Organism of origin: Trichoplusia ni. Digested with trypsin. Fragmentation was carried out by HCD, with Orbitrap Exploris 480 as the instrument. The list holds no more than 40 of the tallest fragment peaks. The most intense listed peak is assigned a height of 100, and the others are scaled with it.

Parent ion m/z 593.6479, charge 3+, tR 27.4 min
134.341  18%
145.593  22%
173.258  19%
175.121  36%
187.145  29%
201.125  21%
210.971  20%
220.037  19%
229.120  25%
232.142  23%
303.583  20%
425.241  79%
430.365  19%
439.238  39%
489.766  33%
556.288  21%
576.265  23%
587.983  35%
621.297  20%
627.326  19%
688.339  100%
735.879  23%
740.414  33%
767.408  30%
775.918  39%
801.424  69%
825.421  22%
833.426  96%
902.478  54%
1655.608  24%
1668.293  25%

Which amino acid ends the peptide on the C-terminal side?
R = arginine.

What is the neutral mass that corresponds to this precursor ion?
Neutral mass = 3 × (m/z − 1.00728) = 1777.922 Da.

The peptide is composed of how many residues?
The peptide has 15 residues.

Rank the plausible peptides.
LDQNRLHTLNENVGR
Confidence: 99%
Other possibilities: none

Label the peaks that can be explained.
175.121: y1
201.125: a2
229.120: b2
232.142: y2
439.238: b7^2+
489.766: b8^2+
556.288: y5-H2O
587.983: parent-NH3^3+
627.326: b5
688.339: y6
740.414: b6
767.408: y13-NH3^2+
775.918: y13^2+
801.424: y7
833.426: y14^2+
902.478: y8